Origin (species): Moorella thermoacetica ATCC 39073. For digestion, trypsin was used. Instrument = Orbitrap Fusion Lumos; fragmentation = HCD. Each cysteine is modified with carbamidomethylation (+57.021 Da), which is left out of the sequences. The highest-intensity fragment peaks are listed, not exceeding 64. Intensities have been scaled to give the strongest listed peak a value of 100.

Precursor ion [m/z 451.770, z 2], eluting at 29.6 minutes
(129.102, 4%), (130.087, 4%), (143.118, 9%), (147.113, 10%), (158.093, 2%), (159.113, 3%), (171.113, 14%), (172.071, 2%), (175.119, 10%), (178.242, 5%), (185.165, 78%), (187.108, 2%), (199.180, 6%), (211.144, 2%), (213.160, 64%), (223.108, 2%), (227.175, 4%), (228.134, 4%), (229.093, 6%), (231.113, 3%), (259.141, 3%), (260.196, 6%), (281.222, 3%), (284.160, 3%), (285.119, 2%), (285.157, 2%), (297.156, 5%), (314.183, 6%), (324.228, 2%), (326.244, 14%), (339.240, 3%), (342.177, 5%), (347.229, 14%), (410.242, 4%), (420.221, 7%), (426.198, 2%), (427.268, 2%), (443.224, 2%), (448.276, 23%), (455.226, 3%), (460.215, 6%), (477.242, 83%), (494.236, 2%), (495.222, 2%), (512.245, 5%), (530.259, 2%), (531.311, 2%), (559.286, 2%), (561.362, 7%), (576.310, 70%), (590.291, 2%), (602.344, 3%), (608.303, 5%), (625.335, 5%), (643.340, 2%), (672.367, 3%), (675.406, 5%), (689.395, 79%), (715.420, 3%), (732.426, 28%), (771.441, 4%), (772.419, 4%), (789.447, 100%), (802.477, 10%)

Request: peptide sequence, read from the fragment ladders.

Converting the precursor at m/z 451.770 (2+) to neutral mass gives 901.525 Da.

Series: y; read from: C-terminus; start: water plus a proton (19.018):
y1 147.113: +128.095 = K
y2 260.196: +113.083 = L/I
y3 347.229: +87.033 = S
y4 448.276: +101.047 = T
y5 561.362: +113.086 = L/I
y6 675.406: +114.044 = N
y7 732.426: +57.020 = G
y8 789.447: +57.021 = G
Beyond the last y ion, up to the whole peptide (MH+): 113.09 = L/I

b series, read from the N-terminus, beginning at a proton (1.007):
b2 171.113: +170.106 = maybe A + V, or G + L/I; order not shown
b3 228.134: +57.021 = G
b4 342.177: +114.043 = N
b 643.340: +301.163 = an open gap
Step from the last b ion to MH+ less water: 241.18 = maybe K + L/I; order not shown

So the match is LGGNITSIK, and its mass works out to 901.523 Da. The mass differences alone cannot distinguish L from I.

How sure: 0.99
Explained peaks: 129.102 y1-H2O; 130.087 y1-NH3; 143.118 a2; 147.113 y1; 171.113 b2; 228.134 b3; 229.093 internal-GGN; 260.196 y2; 285.157 internal-GNI; 314.183 a4; 342.177 b4; 347.229 y3; 448.276 y4; 561.362 y5; 625.335 b7-H2O; 643.340 b7; 675.406 y6; 732.426 y7; 771.441 y8-H2O; 772.419 y8-NH3; 789.447 y8
Probably co-isolated: VLLVGGSTR, 2+, precursor 451.28. Ions: 175.119 y1; 213.160 b2; 326.244 b3; 420.221 y4; 477.242 y5; 576.310 y6; 689.395 y7; 802.477 y8